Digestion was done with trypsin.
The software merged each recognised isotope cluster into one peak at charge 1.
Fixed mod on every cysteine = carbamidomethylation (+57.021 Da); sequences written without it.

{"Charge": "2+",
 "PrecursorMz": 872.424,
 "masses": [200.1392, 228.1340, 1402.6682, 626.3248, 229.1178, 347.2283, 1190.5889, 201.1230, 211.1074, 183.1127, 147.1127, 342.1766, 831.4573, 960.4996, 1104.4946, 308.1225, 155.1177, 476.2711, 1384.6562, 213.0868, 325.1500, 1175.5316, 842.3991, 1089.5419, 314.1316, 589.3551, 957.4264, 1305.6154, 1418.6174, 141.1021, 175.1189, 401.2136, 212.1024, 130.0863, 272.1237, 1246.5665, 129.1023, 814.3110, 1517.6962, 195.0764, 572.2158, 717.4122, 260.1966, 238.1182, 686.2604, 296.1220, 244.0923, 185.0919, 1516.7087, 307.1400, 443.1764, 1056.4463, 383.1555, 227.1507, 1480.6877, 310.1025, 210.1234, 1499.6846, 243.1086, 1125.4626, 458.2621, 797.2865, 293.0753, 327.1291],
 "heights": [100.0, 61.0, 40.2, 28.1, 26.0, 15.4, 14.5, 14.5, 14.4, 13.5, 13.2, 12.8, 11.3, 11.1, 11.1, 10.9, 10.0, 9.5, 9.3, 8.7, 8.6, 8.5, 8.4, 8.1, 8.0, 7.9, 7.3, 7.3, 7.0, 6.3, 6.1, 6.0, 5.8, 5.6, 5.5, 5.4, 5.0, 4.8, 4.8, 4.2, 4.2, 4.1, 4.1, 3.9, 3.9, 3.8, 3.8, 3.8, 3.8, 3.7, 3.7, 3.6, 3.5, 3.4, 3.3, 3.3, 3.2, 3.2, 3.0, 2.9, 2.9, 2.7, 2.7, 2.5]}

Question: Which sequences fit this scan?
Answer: NINPDTEENQLESIK
Confidence: very high, 99%

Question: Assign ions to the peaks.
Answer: 200.14 a2+; 228.13 b2+; 1402.67 y12+; 347.23 y3+; 1190.59 y10+; 201.12 internal SI; 211.11 b2-NH3+; 183.11 internal SI-H2O; 147.11 y1+; 342.18 b3+; 831.46 y7+; 960.50 y8+; 476.27 y4+; 1384.66 y12-H2O+; 213.09 internal PD; 325.15 b3-NH3+; 1089.54 y9+; 314.13 internal PDT; 589.36 y5+; 1305.62 y11+; 212.10 internal NP; 130.09 y1-NH3+; 129.10 y1-H2O+; 572.22 internal PDTEE; 717.41 y6+; 260.20 y2+; 686.26 internal PDTEEN; 296.12 internal PDT-H2O; 244.09 internal EN; 185.09 internal PD-CO; 1516.71 y13+; 443.18 internal PDTE; 210.12 b2-H2O+; 1499.68 y13-NH3+; 243.11 internal NQ; 458.26 y4-H2O+; 327.13 internal NPD

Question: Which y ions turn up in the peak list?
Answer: y1, y2, y3, y4, y5, y6, y7, y8, y9, y10, y11, y12 and y13.

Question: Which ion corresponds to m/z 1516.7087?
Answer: Assignment for m/z 1516.7087: y13+, i.e. the last 13 residues (NPDTEENQLESIK), charge 1+.

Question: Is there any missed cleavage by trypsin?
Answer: Missed sites: 0.

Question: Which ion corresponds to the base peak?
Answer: The peak at m/z 200.1392 is assigned to a2+, which represents the first 2 residues (NI), charge 1+, minus CO.